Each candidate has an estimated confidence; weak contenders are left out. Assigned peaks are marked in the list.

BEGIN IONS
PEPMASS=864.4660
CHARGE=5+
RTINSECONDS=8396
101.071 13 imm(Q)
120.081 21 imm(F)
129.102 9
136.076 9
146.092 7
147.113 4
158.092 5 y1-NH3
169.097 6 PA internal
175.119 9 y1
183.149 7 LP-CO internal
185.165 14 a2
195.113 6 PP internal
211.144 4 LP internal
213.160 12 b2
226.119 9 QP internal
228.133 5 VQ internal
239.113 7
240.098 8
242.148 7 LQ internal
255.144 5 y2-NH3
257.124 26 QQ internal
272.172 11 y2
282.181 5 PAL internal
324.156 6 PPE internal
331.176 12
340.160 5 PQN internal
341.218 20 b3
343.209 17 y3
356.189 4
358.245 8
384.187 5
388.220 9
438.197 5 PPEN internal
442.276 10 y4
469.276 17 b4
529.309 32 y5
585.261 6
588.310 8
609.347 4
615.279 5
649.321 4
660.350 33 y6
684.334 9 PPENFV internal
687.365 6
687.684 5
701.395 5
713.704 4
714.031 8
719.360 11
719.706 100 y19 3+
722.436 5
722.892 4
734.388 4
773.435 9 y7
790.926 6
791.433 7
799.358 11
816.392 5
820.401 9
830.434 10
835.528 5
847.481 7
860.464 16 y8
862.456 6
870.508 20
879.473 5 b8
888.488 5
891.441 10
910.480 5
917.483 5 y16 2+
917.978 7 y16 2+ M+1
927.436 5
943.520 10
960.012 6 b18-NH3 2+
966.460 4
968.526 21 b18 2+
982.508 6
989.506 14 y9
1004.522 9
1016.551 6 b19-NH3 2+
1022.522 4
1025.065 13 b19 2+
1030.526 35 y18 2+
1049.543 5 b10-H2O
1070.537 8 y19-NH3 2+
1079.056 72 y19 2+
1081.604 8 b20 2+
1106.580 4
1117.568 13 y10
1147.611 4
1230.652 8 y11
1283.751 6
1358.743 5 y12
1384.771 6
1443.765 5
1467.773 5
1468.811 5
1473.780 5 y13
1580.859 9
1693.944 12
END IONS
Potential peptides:
1. LVQQPQNASTFINRPALGILPPENFVDKLQESLMSVAPR - near certain, 99%
Elemental formula: C193H313N53O57S; Precursor error: -0.2 ppm; Intensity explained: 65%; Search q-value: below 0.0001; Taxon: Mus musculus; Order not fixed by the main ion series: L1-V2, P5-A8, S9-G18, P22-E23, N24-V26

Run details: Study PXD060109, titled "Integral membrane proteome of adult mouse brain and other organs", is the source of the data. Sample: Mus musculus. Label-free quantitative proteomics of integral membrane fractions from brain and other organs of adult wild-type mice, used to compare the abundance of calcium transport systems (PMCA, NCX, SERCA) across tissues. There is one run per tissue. Experimental condition: genotype: wild type; material: forebrain; extract: integral membrane fraction (carbonate-extracted); time: adult. Enzyme used for proteolysis: trypsin.